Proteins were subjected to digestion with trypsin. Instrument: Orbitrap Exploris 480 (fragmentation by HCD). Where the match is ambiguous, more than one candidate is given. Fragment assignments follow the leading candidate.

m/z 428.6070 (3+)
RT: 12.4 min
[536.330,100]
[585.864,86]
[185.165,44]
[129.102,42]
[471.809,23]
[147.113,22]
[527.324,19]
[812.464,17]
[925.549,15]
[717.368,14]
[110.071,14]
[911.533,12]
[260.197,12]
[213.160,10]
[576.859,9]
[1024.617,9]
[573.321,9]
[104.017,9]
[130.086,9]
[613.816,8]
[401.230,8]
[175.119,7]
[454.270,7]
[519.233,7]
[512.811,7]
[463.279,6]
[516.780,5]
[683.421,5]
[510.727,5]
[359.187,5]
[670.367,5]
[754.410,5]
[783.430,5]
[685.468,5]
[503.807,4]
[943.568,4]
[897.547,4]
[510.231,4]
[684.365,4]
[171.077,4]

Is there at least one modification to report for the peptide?
No modifications to list.

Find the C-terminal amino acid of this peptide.
The residue is lysine (K).

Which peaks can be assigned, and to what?
mz,ion
147.113,y1
260.197,y2
471.809,y8++
536.330,y9++
585.864,y10++
213.160,b2
1024.617,b9
512.811,b9++
129.102,y1-H2O
130.086,y1-NH3
527.324,y9-H2O++
576.859,y10-H2O++
503.807,b9-H2O++
185.165,a2

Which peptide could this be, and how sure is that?
IVETRPLSKLK
Confidence in the match: 99%
Other possibilities: none in contention

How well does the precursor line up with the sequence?
Calc. m/z 428.6064, error +1.5 ppm.

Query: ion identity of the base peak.
The peak at m/z 536.330 is assigned to y9++, which represents the last 9 residues (ETRPLSKLK), charge 2+.